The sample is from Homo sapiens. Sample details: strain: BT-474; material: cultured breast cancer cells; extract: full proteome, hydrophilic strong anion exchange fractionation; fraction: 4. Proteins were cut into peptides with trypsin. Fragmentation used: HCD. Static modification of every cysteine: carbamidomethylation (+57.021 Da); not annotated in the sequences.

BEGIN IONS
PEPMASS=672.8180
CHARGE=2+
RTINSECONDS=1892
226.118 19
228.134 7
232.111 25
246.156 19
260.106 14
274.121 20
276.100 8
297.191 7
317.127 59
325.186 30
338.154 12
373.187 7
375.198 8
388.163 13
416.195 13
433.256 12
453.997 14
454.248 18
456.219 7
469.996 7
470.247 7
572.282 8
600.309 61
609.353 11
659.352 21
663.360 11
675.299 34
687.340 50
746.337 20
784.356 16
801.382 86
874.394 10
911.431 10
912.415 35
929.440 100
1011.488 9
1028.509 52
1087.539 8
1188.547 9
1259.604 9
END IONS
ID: (+43.01)-LCVQNSPQEAR (firm)
Chemical formula: C53H89N19O20S
Precursor mass error: -2.8 ppm
Matched intensity: 69%
Cleavages seen: 8 of 10
From protein: Cleavage stimulation factor subunit 2 (CSTF2, P33240)
Location: 149-159
Precursor neutral mass: 1343.621 Da
Residues the ladder does not order: P7-Q8, A10-R11
Marked peaks: 226.118 = internal-PQ; 228.134 = internal-VQ; 232.111 = internal-CV-28; 246.156 = y2; 260.106 = internal-CV; 317.127 = b2; 375.198 = y3; 388.163 = internal-CVQ; 416.195 = b3; 456.219 = y8-18(2+); 600.309 = y5; 687.340 = y6; 784.356 = y7-17; 801.382 = y7; 911.431 = y8-18; 912.415 = y8-17; 929.440 = y8; 1011.488 = y9-17; 1028.509 = y9; 1188.547 = y10